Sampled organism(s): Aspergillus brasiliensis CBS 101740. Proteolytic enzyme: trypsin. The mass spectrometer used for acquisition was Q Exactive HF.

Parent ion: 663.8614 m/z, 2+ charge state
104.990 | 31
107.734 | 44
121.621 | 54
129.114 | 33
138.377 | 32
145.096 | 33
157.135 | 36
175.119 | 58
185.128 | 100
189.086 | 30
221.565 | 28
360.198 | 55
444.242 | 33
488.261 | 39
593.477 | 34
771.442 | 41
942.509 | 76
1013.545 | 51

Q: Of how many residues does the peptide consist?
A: Its length is 13 residues.

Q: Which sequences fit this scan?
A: LAEAGNGLIQANR [0.99]

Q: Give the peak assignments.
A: 129.114 = imm R; 157.135 = a2; 175.119 = y1; 185.128 = b2; 360.198 = y3; 488.261 = y4; 771.442 = y7; 942.509 = y9; 1013.545 = y10

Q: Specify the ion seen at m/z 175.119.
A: Assignment for m/z 175.119: y1, i.e. the last residue (R), charge 1+.

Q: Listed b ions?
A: b2.

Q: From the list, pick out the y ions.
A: y1, y3, y4, y7, y9 and y10.